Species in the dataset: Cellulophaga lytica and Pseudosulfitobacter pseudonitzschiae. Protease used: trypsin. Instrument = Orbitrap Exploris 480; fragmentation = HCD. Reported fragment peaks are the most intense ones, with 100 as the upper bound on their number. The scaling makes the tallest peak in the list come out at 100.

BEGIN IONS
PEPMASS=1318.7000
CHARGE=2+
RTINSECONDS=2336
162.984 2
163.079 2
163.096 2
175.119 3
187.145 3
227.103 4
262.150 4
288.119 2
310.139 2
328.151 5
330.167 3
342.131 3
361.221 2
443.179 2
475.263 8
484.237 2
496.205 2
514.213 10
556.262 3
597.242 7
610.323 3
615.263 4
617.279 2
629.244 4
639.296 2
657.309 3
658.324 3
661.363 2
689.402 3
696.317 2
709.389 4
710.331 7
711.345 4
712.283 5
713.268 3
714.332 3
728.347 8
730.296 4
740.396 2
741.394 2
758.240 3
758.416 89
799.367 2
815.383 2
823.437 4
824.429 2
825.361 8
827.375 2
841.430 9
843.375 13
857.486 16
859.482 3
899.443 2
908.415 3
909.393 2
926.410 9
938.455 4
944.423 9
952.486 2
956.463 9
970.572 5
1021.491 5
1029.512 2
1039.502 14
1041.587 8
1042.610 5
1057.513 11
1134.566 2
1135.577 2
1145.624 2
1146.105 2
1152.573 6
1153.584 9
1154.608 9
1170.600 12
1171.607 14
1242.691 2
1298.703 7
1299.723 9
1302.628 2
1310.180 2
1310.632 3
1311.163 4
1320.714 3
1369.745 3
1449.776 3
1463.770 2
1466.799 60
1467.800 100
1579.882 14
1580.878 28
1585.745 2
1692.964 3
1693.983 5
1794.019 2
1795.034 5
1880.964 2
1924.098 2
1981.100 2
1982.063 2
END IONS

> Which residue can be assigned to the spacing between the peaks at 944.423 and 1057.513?
The match is leucine or isoleucine (L/I): gap 113.090, residue mass 113.084.

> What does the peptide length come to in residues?
Residues: 26.

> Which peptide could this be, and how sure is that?
TIDPETGETILPAGAEALVPSVNVSR
Est. probability: 0.99

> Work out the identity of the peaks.
175.119 (y1 +R), 262.150 (y2 +S), 361.221 (y3 +V), 475.263 (y4 +N), 661.363 (y6 +SV), 758.416 (y7 +P), 857.486 (y8 +V), 970.572 (y9 +L), 1298.703 (y13), 1369.745 (y14 +A), 1466.799 (y15 +P), 1579.882 (y16 +L), 1692.964 (y17 +I), 1794.019 (y18 +T), 330.167 (b3 +TID), 556.262 (b5 +PE), 657.309 (b6 +T), 714.332 (b7 +G), 843.375 (b8 +E), 944.423 (b9 +T), 1057.513 (b10 +I), 1170.600 (b11 +L), 741.394 (y7-NH3), 1449.776 (y15-NH3), 639.296 (b6-H2O), 696.317 (b7-H2O), 825.361 (b8-H2O), 926.410 (b9-H2O), 1039.502 (b10-H2O), 1152.573 (b11-H2O), 187.145 (a2), 815.383 (a8), 1029.512 (a10), 1310.180 (p-NH3++), 227.103 (int(PE)), 288.119 (int(ETG)), 310.139 (int(PET-H2O)), 328.151 (int(PET)), 342.131 (int(DPE)), 443.179 (int(DPET)), 514.213 (int(PETGE)), 615.263 (int(PETGET)), 1171.607 (b11 iso1), 1467.800 (y15 iso1)

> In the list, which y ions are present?
y1, y2, y3, y4, y6, y7, y8, y9, y13, y14, y15, y16, y17 and y18.

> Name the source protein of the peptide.
TonB-dependent receptor (Celly_1047, F0RES1, Cellulophaga lytica), residues 329 to 354.

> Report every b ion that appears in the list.
b3, b5, b6, b7, b8, b9, b10 and b11.